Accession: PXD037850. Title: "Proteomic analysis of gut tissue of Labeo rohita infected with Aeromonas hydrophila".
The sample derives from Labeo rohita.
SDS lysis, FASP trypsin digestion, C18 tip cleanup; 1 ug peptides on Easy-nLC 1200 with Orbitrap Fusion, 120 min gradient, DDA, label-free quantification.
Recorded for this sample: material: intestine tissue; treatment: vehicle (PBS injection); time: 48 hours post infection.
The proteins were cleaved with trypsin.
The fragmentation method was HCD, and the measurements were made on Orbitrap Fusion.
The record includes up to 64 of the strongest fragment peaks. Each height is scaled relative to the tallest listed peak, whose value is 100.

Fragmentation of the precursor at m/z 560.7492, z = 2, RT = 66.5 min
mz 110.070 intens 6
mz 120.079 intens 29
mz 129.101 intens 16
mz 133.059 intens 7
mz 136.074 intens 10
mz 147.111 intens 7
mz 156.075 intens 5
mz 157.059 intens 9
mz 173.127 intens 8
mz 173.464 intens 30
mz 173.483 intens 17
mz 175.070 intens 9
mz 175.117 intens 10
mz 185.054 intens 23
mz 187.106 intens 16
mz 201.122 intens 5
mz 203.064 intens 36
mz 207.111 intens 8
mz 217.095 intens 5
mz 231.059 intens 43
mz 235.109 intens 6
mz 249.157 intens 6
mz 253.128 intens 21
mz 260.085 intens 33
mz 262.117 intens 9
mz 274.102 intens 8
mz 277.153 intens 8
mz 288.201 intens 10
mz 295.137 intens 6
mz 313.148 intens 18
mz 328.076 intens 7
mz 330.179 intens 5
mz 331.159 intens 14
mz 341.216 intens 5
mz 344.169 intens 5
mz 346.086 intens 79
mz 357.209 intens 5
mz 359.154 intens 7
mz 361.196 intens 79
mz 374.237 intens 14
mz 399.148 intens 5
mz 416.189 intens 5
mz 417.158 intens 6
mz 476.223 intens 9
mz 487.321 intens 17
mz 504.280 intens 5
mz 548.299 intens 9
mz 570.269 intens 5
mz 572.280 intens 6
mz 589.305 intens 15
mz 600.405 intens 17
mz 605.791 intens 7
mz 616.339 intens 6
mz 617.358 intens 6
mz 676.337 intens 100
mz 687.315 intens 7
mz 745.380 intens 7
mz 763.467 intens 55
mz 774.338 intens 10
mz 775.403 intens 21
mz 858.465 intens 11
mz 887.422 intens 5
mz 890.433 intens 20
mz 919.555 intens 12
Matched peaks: int SL-CO at 173.127; y1 at 175.117; int VS at 187.106; int SL at 201.122; a2 at 203.064; b2 at 231.059; b3-H2O at 328.076; y2-NH3 at 344.169; b3 at 346.086; y2 at 361.196; int DDVS at 417.158; y3 at 476.223; y4-NH3 at 572.280; y4 at 589.305; y5 at 676.337; y6 at 775.403; y7 at 890.433
Ranked matches:
1. DDDVSLDWR [0.99]
Modified residues: none
Elemental formula: C47H69N13O19
Monoisotopic mass: 1119.4833 Da
Share of listed intensity explained: 46%
Precursor neutral mass: 1119.484 Da